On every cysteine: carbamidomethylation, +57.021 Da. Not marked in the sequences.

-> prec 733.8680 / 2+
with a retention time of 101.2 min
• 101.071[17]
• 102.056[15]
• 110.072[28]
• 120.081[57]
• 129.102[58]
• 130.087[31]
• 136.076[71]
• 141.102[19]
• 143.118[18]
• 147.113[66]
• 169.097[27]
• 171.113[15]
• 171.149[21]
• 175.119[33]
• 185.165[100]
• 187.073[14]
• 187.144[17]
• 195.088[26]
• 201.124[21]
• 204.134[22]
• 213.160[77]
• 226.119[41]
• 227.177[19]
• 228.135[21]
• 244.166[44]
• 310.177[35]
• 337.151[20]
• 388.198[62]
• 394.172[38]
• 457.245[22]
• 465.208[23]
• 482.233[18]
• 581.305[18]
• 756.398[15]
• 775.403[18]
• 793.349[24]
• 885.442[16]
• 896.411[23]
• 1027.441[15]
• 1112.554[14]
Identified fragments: 185.165 is a2; 213.160 is b2; 147.113 is y1; 388.198 is y3-H2O; 129.102 is y1-H2O; 120.081 is imm F; 130.087 is y1-NH3; 793.349 is y7; 204.134 is y2; 102.056 is imm E; 1027.441 is y9
Hits:
1) IVLNSFSNGEW[Oxidation]GK, 35%
2) anything else, 65%

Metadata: The study's record names Caenorhabditis elegans and Homo sapiens. Proteins were subjected to digestion with trypsin. Acquired on Q Exactive HF with HCD.